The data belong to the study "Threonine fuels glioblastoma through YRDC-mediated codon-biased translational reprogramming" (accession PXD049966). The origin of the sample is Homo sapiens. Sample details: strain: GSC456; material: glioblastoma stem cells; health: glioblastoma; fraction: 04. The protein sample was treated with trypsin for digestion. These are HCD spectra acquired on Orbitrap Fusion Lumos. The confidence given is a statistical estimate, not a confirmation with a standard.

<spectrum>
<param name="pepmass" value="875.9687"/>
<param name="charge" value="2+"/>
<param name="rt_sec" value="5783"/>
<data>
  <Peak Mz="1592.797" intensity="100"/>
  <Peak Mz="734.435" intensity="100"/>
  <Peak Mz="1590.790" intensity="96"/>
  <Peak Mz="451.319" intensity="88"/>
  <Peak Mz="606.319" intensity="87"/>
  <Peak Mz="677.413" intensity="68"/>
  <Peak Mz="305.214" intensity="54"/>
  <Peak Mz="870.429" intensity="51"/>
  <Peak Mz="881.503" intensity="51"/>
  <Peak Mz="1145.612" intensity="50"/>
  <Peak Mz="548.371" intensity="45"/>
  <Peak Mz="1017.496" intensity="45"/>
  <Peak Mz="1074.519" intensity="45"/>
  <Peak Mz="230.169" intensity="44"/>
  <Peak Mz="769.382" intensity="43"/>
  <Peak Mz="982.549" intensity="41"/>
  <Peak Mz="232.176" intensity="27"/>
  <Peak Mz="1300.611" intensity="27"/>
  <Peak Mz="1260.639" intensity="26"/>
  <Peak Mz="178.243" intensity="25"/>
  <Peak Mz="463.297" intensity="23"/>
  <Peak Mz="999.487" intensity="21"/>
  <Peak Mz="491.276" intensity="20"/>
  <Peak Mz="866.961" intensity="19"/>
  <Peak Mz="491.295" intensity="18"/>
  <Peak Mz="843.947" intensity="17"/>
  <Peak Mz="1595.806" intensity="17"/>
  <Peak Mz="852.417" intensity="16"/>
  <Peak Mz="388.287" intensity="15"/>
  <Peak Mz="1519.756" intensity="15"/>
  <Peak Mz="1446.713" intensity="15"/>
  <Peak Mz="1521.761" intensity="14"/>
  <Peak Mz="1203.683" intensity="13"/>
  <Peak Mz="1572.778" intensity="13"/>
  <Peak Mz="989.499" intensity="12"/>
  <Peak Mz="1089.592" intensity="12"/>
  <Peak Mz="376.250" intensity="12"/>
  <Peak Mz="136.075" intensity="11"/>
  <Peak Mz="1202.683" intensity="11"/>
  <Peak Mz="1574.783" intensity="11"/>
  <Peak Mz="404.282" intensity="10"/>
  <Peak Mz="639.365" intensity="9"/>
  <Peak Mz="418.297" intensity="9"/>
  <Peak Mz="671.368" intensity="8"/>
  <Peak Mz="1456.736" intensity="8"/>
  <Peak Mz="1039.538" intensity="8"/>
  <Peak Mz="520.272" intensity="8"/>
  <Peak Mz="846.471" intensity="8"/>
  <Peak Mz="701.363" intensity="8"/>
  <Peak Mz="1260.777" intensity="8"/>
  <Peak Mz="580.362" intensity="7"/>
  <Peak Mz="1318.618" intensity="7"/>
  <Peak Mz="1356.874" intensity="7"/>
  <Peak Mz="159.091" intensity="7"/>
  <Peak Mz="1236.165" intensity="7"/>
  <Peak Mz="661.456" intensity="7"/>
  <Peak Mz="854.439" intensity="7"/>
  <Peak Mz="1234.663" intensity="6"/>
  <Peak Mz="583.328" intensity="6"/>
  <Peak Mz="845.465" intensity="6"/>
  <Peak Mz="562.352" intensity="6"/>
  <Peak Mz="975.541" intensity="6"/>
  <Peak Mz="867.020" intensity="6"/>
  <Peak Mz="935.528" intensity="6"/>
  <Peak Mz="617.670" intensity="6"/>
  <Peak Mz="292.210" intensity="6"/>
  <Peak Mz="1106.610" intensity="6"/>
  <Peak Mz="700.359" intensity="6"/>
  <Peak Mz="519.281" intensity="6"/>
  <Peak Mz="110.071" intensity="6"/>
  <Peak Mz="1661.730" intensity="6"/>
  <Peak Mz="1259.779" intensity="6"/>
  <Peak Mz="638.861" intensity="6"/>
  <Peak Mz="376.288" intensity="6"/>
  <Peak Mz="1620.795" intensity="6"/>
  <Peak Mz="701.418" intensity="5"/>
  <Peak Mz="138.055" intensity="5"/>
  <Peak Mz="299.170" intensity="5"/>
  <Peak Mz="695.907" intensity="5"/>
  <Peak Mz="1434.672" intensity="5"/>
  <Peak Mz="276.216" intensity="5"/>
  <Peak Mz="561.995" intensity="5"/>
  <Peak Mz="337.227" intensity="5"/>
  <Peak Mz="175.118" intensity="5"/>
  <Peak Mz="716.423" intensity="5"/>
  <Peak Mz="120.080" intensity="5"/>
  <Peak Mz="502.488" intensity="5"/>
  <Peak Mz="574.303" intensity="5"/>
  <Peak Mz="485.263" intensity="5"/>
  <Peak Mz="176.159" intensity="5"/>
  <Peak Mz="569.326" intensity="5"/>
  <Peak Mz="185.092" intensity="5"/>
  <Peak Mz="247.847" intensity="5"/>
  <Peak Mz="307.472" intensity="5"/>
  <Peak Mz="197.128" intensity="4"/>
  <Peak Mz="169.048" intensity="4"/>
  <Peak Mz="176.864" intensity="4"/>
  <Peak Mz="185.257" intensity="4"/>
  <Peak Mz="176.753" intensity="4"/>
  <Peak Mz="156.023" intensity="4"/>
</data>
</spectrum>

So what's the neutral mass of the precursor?
Result 1749.923 Da; calc: (m/z − 1.00728) × 2.

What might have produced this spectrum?
(tmtpro)-WDYTFGPEK(tmtpro)
Probability: 99%

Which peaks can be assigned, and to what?
734.44 y4+
451.32 y1+
606.32 b2+
677.41 y3+
305.21 cleaved tag
870.43 b4+
881.50 y5+
1145.61 y7+
1017.50 b5+
1074.52 b6+
769.38 b3+
982.55 y6+
1300.61 b8+
1260.64 y8+
463.30 a1+
999.49 b5-H2O+
866.96 parent-H2O++
491.30 b1+
852.42 b4-H2O+
989.50 a5+
136.08 Imm-Y
580.36 y2+
159.09 Imm-W
562.35 y2-H2O+
716.42 y4-H2O+
120.08 Imm-F

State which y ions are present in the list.
y1, y2, y3, y4, y5, y6, y7 and y8.

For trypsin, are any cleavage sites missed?
No.

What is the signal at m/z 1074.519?
The signal at m/z 1074.519 corresponds to b6+, namely the first 6 residues (WDYTFG), charge 1+.